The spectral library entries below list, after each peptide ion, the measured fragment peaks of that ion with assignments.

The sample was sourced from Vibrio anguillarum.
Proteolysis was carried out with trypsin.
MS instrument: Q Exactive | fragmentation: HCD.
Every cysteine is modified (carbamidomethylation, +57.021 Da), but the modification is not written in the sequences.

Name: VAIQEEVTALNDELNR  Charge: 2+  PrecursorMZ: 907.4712
129.102 0.45 | 130.087 0.25 | 131.118 0.38 | 136.076 0.13 | 143.118 0.40 (a2)
147.113 0.37 | 157.134 0.25 | 171.113 1.00 (b2) | 171.120 0.04 | 173.092 0.06
175.119 0.48 (y1) | 183.113 0.06 | 185.129 0.20 | 185.165 0.42 | 201.124 0.06
213.160 0.15 | 225.124 0.13 | 229.119 0.12 | 230.114 0.13 | 239.176 0.14
240.098 0.14 | 241.082 0.30 | 242.150 0.56 | 242.161 0.04 | 244.093 0.05
258.109 0.36 | 259.093 0.07 | 260.198 0.12 | 272.136 0.05 (y2-NH3) | 284.198 0.18 (b3)
289.162 0.12 (y2) | 299.172 0.04 (int ALN) | 300.157 0.06 | 301.225 0.14 | 312.155 0.05
313.188 0.16 (int AIQ) | 340.151 0.07 (int EEV-H2O) | 341.148 0.04 | 357.178 0.04 (int ELN) | 358.160 0.05 (int EEV)
359.120 0.06 (int NDE) | 369.141 0.12 (int QEE-H2O) | 370.125 0.17 | 371.193 0.07 (int IQE) | 387.150 0.22 (int QEE)
389.241 0.04 | 400.982 0.04 | 402.246 0.15 (y3) | 412.257 0.07 (b4) | 428.217 0.05
440.217 0.05 | 468.211 0.04 | 469.194 0.15 | 531.289 0.32 (y4) | 571.274 0.05
646.316 0.07 (y5) | 670.342 0.13 (b6) | 760.360 0.27 (y6) | 873.448 0.19 (y7) | 944.485 0.15 (y8)
1045.525 0.27 (y9) | 1144.596 0.16 (y10) | 1273.641 0.14 (y11) | 1403.685 0.06
Confidence: 0.99

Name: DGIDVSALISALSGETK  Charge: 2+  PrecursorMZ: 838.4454
120.081 0.38 | 129.103 0.36 (y1-H2O) | 130.086 0.14 (y1-NH3) | 136.076 0.74 | 143.118 0.18 (int GI-CO)
147.113 0.25 (y1) | 159.092 0.27 | 169.134 0.19 | 171.113 0.15 (int GI) | 173.056 0.16 (b2)
173.092 0.14 | 173.129 0.14 (int IS-CO) | 175.119 0.16 | 187.108 0.33 (int VS) | 193.098 0.13
197.129 0.19 | 201.087 0.16 | 201.123 0.13 (int IS) | 215.103 0.25 (int DV) | 217.134 0.12
226.119 0.16 | 227.103 0.33 | 229.118 0.27 (int ID) | 230.114 0.26 | 231.098 0.13 (int ET)
234.145 0.22 | 240.134 0.24 | 245.114 0.28 | 248.161 0.49 (y2) | 254.150 0.13 (int SAL-H2O)
258.109 0.13 | 258.145 0.38 (a3) | 268.130 0.14 (b3-H2O) | 272.161 0.21 (int SAL) | 284.125 0.12
286.140 0.80 (b3) | 325.188 0.34 | 340.187 0.13 | 355.161 0.24 | 359.193 0.15 (y3-H2O)
373.171 0.15 (a4) | 383.157 0.17 (b4-H2O) | 385.245 0.15 (int SALI) | 387.150 0.18 | 401.167 1.00 (b4)
412.220 0.16 | 420.224 0.12 | 426.199 0.12 | 434.225 0.39 (y4) | 455.213 0.17
472.241 0.18 (a5) | 500.235 0.17 (b5) | 521.257 0.59 (y5) | 541.226 0.20 | 584.354 0.15
634.341 0.33 (y6) | 658.300 0.12 (b7) | 705.379 0.32 (y7) | 792.410 0.88 (y8) | 905.495 0.67 (y9)
1018.579 0.41 (y10) | 1089.617 0.24 (y11) | 1176.648 0.79 (y12) | 1390.742 0.18 (y14)
Confidence: 0.99

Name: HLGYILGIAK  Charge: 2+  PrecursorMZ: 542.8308
83.061 0.02 | 84.045 0.04 | 84.081 0.22 (imm(K-NH3)) | 86.097 0.61 (imm(L/I)) | 88.040 0.02
91.986 0.03 | 93.045 0.02 | 101.071 0.02 | 101.108 0.02 (imm(K)) | 102.055 0.03
110.072 1.00 (imm(H)) | 117.103 0.03 | 120.081 0.06 | 129.102 0.25 (y1-H2O) | 130.086 0.16 (y1-NH3)
136.076 0.07 (imm(Y)) | 138.066 0.07 | 143.118 0.03 (int LG-CO) | 147.113 0.21 (y1) | 171.113 0.02 (int LG)
175.119 0.01 | 178.134 0.07 | 181.061 0.03 | 185.165 0.03 | 200.139 0.05 (y2-H2O)
201.123 0.02 (y2-NH3) | 206.129 0.02 | 215.139 0.03 | 217.082 0.06 | 218.150 0.18 (y2)
223.155 0.40 (a2) | 228.134 0.03 | 234.123 0.02 | 251.150 0.31 (b2) | 284.197 0.03 (int ILG)
290.161 0.02 (b3-H2O) | 308.172 0.02 (b3) | 331.234 0.02 (y3) | 334.177 0.05 (int LGY) | 349.206 0.02 (b6++)
355.234 0.02 (int LGIA) | 388.256 0.07 (y4) | 391.198 0.02 | 402.240 0.02 | 443.240 0.02 (a4)
471.236 0.03 (b4) | 476.287 0.02 | 501.340 0.02 (y5) | 504.281 0.03 | 584.320 0.02 (b5)
589.371 0.01 | 754.425 0.04 (b7) | 834.512 0.03 (y8)
Confidence: 0.99

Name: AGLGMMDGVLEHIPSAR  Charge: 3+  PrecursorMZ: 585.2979
129.066 0.11 (b2) | 129.102 0.16 | 131.082 0.23 | 136.076 0.62 | 143.118 0.24
148.061 0.04 | 157.097 0.05 | 158.093 0.03 (y1-NH3) | 159.076 0.14 | 161.075 0.10
167.082 0.05 | 171.113 0.16 | 175.119 0.26 (y1) | 187.090 0.04 | 189.070 0.11
197.129 0.04 | 200.140 0.04 | 205.082 0.04 | 223.156 0.09 | 228.135 0.12 (int GLG)
235.094 0.05 | 242.150 0.05 (b3) | 247.074 0.09 | 249.160 0.32 | 251.150 0.05
254.150 0.10 | 257.133 0.04 | 270.182 0.03 (int GVL) | 271.140 0.11 | 272.125 0.13 (int DGV)
272.161 0.14 | 277.155 0.19 | 280.167 0.04 | 299.172 0.05 (b4) | 304.097 0.10 (int MDG)
334.176 0.04 | 340.697 0.04 (y6++) | 354.214 0.13 | 370.209 0.03 | 375.170 0.05
380.193 0.05 (int LEH) | 389.251 0.03 | 403.166 0.04 (int MDGV) | 430.241 1.00 (y4) | 430.271 0.04
435.135 0.04 (int GMMD) | 460.288 0.19 | 543.327 0.19 (y5) | 573.375 0.04 | 604.846 0.03
663.344 0.04 | 680.384 0.19 (y6) | 710.432 0.16 | 772.229 0.03 | 803.948 0.03
809.425 0.20 (y7) | 825.458 0.16 | 922.510 0.20 (y8) | 956.143 0.03 | 1052.588 0.06
1053.946 0.04 | 1139.200 0.03 | 1221.542 0.03 | 1611.985 0.03
Confidence: 0.99

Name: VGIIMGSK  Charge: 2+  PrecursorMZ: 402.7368
56.050 0.03 | 70.066 0.02 | 72.081 1.00 (imm(V)) | 74.061 0.04 | 84.045 0.03
84.081 0.04 (imm(K-NH3)) | 86.097 0.60 (imm(L/I)) | 87.056 0.01 | 88.040 0.01 | 91.985 0.02
101.071 0.01 | 102.055 0.02 | 104.053 0.06 (imm(M)) | 110.072 0.03 | 120.081 0.05
129.102 0.10 (a2) | 130.087 0.03 (y1-NH3) | 136.076 0.03 | 143.118 0.03 (int GI-CO) | 147.113 0.06 (y1)
157.097 0.07 (b2) | 159.076 0.02 | 171.113 0.02 (int GI) | 173.128 0.02 | 175.119 0.01
199.181 0.03 (int II-CO) | 203.121 0.03 | 216.134 0.02 (y2-H2O) | 227.175 0.02 (int II) | 234.145 0.04 (y2)
245.132 0.02 (int IM) | 270.181 0.03 (b3) | 284.197 0.03 (int GII) | 291.166 0.08 (y3) | 422.207 0.09 (y4)
535.292 0.05 (y5) | 705.393 0.03 (y7)
Confidence: 0.99